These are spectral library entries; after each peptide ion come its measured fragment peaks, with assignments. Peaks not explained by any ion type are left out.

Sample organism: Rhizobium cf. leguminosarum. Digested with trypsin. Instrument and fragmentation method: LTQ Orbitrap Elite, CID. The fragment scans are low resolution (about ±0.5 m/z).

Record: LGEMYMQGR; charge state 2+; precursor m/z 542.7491
231.92 224 y2
300.00 354 b3
327.58 50 y5²⁺
343.04 42 y3-NH3
360.05 426 y3
361.02 78 y3+i
403.09 54 a4
431.10 329 b4
432.03 39 b4+i
457.67 129 y7²⁺
491.17 883 y4
492.18 189 y4+i
534.06 392 prec-H2O²⁺
566.17 75 a5
576.22 67 b5-H2O
594.19 330 b5
595.22 113 b5+i
654.21 999 y5
655.20 360 y5+i
725.22 154 b6
726.26 43 b6+i
785.28 552 y6
786.23 262 y6+i
853.29 173 b7
854.34 64 b7+i
914.38 178 y7
915.42 50 y7+i
971.37 265 y8
972.38 104 y8+i
Confidence in the match: almost certain

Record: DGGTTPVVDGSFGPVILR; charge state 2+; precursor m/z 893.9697
413.90 114 b5-H2O
597.26 146 y5
628.17 86 b7
654.21 333 y6
678.21 623 y13²⁺
699.18 60 a8
709.16 118 b8-H2O
719.89 69 y14-H2O²⁺
727.18 210 b8
728.74 238 y14²⁺
801.28 192 y7
824.20 69 b9-H2O
836.26 140 y17²⁺
842.15 86 b9
945.38 305 y9
946.36 63 y9+i
968.36 81 b11-H2O
986.17 109 b11
1060.40 844 y10
1061.40 156 y10+i
1133.28 114 b12
1159.52 304 y11
1160.39 63 y11+i
1190.38 80 b13
1258.61 84 y12
1337.62 69 y13-H2O
1355.62 999 y13
1356.55 155 y13+i
1456.63 86 y14
1499.63 119 b16
1594.57 59 b17-H2O
Confidence in the match: almost certain

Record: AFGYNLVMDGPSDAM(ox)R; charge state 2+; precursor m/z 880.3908
393.00 86 y3
508.02 78 y4
536.01 101 b5-NH3
553.09 113 b5
604.11 73 y11²⁺
649.16 156 b6-NH3
666.17 174 b6
692.12 193 y6
693.00 57 y6+i
742.73 56 y13²⁺
747.19 111 b7-H2O
748.19 269 b7-NH3
749.18 581 y7
750.13 88 y7+i
762.20 67 y14-H2O²⁺
765.19 325 b7
766.28 67 b7+i
771.20 94 y14²⁺
845.27 120 y15²⁺
864.20 480 y8
865.26 109 y8+i
871.22 81 prec-H2O²⁺
896.20 71 b8
977.21 90 y9-H2O
995.27 999 y9
996.27 227 y9+i
1011.34 280 b9
1068.38 83 b10
1094.36 496 y10
1095.30 110 y10+i
1207.44 177 y11
1321.41 106 y12
1367.45 63 b13
Confidence in the match: almost certain

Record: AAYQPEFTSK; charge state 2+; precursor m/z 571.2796
305.93 78 b3
335.02 29 y3
434.03 211 b4
434.97 21 b4+i
482.02 23 y4
500.10 415 y8²⁺
536.18 99 y9²⁺
611.18 21 y5
708.20 999 y6
709.19 253 y6+i
807.18 27 b7
819.27 28 y7-NH3
836.34 156 y7
837.28 41 y7+i
908.17 25 b8
999.43 42 y8
1000.37 16 y8+i
Confidence in the match: almost certain

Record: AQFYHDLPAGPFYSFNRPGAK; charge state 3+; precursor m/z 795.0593
347.09 119 b3
372.03 133 y4
520.16 122 y9²⁺
528.21 94 y5
625.23 193 y6-NH3 or y17³⁺
642.20 517 y6 or y11²⁺
647.26 385 b5
670.81 344 y12²⁺
679.91 181 y18³⁺
728.79 999 y19³⁺
754.84 951 y14²⁺
762.28 194 b6
771.29 113 y7-H2O or y20³⁺
811.34 474 y15²⁺
857.35 90 b7-H2O
868.87 698 y16²⁺
875.35 390 b7
876.35 622 y8
877.37 260 y8+i
937.37 979 y17²⁺
1006.47 317 b17²⁺
1019.40 668 y18²⁺
1022.45 93 y9-NH3
1039.45 353 y9
1040.27 154 y9+i
1043.51 144 b9
1044.37 110 b9+i
1093.02 743 y19²⁺
1100.38 291 b10
1119.52 192 b20²⁺
1508.71 103 y14
Confidence in the match: almost certain